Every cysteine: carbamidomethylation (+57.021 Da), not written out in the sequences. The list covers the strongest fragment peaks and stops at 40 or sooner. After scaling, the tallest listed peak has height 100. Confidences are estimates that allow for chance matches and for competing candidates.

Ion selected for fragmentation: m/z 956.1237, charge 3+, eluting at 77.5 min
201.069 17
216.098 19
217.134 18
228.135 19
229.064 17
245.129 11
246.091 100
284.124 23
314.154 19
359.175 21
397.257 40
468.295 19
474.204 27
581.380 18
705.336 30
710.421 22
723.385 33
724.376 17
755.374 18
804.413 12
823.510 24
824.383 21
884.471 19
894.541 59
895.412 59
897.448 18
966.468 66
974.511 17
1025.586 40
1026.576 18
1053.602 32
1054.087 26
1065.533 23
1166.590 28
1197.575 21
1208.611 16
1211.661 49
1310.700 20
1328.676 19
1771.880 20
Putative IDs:
* MNLDPFSQYSDEEVWMALELAHLK: probable, 90%
Mods: none
Error: +4.9 ppm
Matched intensity: 40%
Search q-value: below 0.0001
Protein match: Multidrug resistance-associated protein 1 (Abcc1, O35379)
Position in protein: 1383-1406
Taxon: Mus musculus
Residues the ladder does not order: M1-N2, P5-V14, H22-K24
Fragment matches:
201.069 17 unknown
216.098 19 unknown
217.134 18 unknown
228.135 19 unknown
229.064 17 b2-NH3
245.129 11 unknown
246.091 100 b2
284.124 23 unknown
314.154 19 unknown
359.175 21 b3
397.257 40 y3
468.295 19 y4
474.204 27 b4
581.380 18 y5
705.336 30 unknown
710.421 22 y6
723.385 33 unknown
724.376 17 unknown
755.374 18 unknown
804.413 12 unknown
823.510 24 y7
824.383 21 unknown
884.471 19 unknown
894.541 59 y8
895.412 59 unknown
897.448 18 unknown
966.468 66 unknown
974.511 17 unknown
1025.586 40 y9
1026.576 18 unknown
1053.602 32 unknown
1054.087 26 unknown
1065.533 23 unknown
1166.590 28 unknown
1197.575 21 unknown
1208.611 16 unknown
1211.661 49 y10
1310.700 20 unknown
1328.676 19 unknown
1771.880 20 unknown

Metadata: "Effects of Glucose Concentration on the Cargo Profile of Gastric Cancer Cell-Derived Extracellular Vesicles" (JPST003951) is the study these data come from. Origin (species): Mus musculus. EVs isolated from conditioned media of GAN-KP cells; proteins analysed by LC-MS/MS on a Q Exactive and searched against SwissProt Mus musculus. The digest was prepared with trypsin. The spectra were recorded on Q Exactive.